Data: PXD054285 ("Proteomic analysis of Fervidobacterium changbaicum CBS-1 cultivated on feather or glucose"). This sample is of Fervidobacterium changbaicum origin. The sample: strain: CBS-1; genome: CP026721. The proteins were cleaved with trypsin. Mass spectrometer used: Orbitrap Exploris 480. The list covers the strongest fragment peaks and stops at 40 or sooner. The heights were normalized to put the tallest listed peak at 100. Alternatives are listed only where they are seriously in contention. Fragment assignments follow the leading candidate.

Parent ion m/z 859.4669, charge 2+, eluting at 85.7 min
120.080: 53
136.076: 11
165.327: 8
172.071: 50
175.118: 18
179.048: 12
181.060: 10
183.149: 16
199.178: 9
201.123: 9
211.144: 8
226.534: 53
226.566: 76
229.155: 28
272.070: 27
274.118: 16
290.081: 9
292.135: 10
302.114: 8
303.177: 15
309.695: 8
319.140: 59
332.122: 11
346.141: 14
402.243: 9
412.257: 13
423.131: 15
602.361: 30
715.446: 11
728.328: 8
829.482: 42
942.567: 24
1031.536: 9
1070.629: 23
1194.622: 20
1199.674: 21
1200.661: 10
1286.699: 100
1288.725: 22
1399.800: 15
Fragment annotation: imm. F = 120.080 | b2 = 172.071 | y1 = 175.118 | int. IS = 201.123 | b3-NH3 = 302.114 | y2 = 303.177 | b3 = 319.140 | y3 = 402.243 | y5 = 602.361 | y6 = 715.446 | y7 = 829.482 | y8 = 942.567 | y9 = 1070.629 | y10 = 1199.674 | y11 = 1286.699 | y12 = 1399.800
Best candidate: GNFISEQLNLSIVQR
Match probability: 0.99
PTMs: none
Precursor mass error: +2.0 ppm
Intensity explained: 54%
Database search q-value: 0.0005
Precursor neutral mass: 1716.919 Da
Order not fixed by the main ion series: G1-N2, S11-I12